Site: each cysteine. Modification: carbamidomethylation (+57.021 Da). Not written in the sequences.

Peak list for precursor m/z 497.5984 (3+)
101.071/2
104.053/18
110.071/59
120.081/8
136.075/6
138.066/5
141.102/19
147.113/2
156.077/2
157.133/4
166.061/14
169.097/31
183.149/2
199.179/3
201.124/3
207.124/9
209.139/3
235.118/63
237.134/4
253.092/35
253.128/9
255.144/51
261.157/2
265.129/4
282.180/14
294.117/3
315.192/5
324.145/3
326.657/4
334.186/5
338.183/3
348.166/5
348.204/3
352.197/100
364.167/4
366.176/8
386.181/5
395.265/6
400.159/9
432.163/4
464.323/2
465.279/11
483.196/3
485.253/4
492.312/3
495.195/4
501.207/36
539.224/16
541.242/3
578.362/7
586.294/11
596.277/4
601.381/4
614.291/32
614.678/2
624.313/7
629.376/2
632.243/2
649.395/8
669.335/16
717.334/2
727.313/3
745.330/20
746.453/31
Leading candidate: TFHDLMPAILPHV
Est. probability: 99%
Also possible: none in contention
Modifications: none | Error: -1.2 ppm
Ions assigned: y3 (352.20); internal-PH (235.12); imm H (110.07); y2 (255.14); b4 (501.21); internal-HD (253.09); b5 (614.29); internal-PA (169.10); y7 (746.45); b6 (745.33); internal-PA-CO (141.10); imm M (104.05); internal-PAI (282.18); a5 (586.29); y4 (465.28); internal-FHD (400.16); internal-PH-CO (207.12); y6 (649.40); internal-HDL (366.18); imm F (120.08); y5 (578.36); internal-PAIL (395.27); y3-H2O (334.19); b3 (386.18); y2-H2O (237.13); b5-H2O (596.28); b6-H2O++ (364.17); b4-H2O (483.20); internal-PAILP (492.31); internal-LPH (348.20); b6-H2O (727.31); internal-PAILPH (629.38); a6 (717.33)

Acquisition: Protease: trypsin. Instrument for these spectra: Q Exactive. Where isotope peaks gave a fragment's charge, it was converted to its singly charged m/z.